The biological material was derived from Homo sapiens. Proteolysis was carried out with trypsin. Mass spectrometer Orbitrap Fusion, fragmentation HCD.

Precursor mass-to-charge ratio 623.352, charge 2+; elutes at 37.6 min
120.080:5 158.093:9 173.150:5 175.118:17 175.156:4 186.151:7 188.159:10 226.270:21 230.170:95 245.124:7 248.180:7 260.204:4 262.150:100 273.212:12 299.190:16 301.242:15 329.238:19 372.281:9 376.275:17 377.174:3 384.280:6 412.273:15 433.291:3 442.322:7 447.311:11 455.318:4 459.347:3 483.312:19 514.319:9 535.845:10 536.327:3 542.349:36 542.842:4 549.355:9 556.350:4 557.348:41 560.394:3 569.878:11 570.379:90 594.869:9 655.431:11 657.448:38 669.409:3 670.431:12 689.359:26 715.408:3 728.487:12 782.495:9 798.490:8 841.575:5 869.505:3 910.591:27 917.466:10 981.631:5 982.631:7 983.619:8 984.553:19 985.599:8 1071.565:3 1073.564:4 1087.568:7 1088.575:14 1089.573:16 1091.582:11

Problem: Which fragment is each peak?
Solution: 158.093 y1-NH3; 175.118 y1; 230.170 tag ion; 245.124 y2-NH3; 262.150 y2; 301.242 a1; 329.238 b1; 377.174 y3; 442.322 b2; 557.348 b3; 670.431 b4; 689.359 y6; 798.490 b5; 917.466 y8; 984.553 b7

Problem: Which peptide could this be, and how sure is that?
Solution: [+229.1629]-VLDLQADSR (near certain)

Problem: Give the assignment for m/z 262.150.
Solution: For m/z 262.150, the assignment is y2: the last 2 residues (SR), charge 1+.